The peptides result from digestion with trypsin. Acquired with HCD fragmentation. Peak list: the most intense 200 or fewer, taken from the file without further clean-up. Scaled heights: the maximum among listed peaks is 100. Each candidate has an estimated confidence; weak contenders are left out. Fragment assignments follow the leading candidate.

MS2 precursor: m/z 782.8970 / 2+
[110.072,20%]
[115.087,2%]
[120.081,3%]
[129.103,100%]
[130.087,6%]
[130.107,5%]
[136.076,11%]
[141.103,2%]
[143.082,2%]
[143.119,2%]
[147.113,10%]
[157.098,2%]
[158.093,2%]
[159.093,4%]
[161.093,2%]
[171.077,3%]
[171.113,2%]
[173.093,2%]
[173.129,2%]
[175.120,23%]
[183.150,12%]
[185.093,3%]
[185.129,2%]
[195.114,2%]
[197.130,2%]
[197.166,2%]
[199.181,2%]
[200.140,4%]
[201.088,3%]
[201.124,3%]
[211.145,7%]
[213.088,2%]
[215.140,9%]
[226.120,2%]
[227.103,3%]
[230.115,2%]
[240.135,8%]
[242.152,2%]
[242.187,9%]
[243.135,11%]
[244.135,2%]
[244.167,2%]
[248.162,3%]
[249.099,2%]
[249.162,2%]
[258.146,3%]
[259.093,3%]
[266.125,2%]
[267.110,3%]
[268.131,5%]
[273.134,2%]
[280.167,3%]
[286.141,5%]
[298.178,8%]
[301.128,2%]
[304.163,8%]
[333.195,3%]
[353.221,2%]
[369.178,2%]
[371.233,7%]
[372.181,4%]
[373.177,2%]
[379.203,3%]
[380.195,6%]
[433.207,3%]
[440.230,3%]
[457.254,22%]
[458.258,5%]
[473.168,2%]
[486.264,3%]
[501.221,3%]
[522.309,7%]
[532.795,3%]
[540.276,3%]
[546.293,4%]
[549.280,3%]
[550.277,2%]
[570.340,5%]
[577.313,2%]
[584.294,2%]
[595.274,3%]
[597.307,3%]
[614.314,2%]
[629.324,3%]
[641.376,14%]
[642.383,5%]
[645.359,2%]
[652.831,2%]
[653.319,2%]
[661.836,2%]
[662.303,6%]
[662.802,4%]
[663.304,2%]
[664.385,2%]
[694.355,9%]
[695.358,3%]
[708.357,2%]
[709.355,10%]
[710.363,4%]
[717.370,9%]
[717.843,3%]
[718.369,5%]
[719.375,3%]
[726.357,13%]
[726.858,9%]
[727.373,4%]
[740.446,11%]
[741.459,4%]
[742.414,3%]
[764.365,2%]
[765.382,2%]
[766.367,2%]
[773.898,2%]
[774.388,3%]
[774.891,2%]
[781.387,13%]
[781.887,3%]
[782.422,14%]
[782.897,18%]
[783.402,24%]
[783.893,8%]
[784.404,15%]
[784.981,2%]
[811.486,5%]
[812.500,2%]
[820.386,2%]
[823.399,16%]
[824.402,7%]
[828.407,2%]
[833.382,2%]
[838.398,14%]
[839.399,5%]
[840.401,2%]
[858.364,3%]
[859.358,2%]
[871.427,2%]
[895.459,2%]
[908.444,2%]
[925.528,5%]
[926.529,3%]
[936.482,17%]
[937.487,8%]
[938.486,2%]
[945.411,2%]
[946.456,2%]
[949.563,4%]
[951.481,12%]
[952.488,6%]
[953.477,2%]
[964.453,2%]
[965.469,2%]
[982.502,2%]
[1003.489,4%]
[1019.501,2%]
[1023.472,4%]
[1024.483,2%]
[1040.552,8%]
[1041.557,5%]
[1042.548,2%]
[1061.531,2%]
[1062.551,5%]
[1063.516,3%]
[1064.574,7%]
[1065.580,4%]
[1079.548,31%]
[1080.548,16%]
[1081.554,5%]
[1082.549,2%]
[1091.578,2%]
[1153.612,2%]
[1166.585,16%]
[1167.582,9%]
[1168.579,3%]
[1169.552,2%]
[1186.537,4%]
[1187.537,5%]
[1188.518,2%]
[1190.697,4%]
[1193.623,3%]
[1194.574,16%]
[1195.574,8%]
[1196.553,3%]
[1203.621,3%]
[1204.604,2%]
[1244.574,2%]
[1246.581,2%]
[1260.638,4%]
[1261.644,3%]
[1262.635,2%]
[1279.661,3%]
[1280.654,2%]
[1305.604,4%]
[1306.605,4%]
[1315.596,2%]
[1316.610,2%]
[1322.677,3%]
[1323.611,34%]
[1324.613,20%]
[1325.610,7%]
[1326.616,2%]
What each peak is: 120.081 (imm(F)); 158.093 (y1-NH3); 175.120 (y1); 215.140 (a2); 243.135 (b2); 372.181 (b3); 501.221 (b4); 522.309 (y4); 532.795 (y9++); 652.831 (y11-H2O++); 653.319 (y11-NH3++); 661.836 (y11++); 694.355 (y6); 695.358 (y6 isotope); 717.843 (y12-NH3++); 726.357 (y12++); 726.858 (y12++ isotope); 773.898 (precursor-H2O++); 774.388 (precursor-NH3++); 774.891 (precursor-NH3++ isotope); 782.897 (precursor++); 783.402 (precursor++ isotope); 823.399 (y7); 824.402 (y7 isotope); 936.482 (y8); 937.487 (y8 isotope); 938.486 (y8 2nd isotope); 1064.574 (y9); 1065.580 (y9 isotope); 1193.623 (y10)
Best hit: LEEEKIEGDSFIR 99%
Molecular formula: C68H109N17O25
Theoretical neutral mass: 1563.7781 Da
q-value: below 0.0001
Measured neutral mass: 1563.779 Da
Residues whose order the peaks leave open: G8-D9, S10-I12
Looks chimeric with: GGSTGYDNAVALPAGGR (2+, m/z 781.88): 457.254 (y5); 570.340 (y6); 641.376 (y7); 740.446 (y8); 811.486 (y9); 925.528 (y10); 1040.552 (y11); 1203.621 (y12); 1260.638 (y13)